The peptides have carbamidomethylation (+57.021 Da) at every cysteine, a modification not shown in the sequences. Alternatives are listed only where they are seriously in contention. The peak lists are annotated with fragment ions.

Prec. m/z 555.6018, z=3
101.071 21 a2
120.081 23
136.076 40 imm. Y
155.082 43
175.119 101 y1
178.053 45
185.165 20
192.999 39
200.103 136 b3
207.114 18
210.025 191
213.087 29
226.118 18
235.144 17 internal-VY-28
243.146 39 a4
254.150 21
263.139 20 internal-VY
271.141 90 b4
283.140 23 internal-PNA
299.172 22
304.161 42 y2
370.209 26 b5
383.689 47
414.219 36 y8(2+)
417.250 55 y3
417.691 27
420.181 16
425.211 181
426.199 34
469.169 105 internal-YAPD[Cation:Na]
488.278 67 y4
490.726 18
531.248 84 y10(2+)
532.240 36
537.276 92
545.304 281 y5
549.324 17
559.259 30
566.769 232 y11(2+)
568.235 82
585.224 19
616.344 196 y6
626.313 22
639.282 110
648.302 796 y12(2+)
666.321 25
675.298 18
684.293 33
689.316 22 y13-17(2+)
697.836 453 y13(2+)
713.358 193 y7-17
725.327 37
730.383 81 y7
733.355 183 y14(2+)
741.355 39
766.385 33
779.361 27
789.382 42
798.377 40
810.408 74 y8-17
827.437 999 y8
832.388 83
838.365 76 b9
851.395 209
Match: GAAAVYAPDPNAGALER plus a sodium ion in place of a proton (+21.982 Da), site not determined - highly likely
Neutral mass: 1663.784 Da

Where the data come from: The specimen is from Chlamydomonas reinhardtii. For digestion, trypsin was used. Instrument used: Q Exactive HF.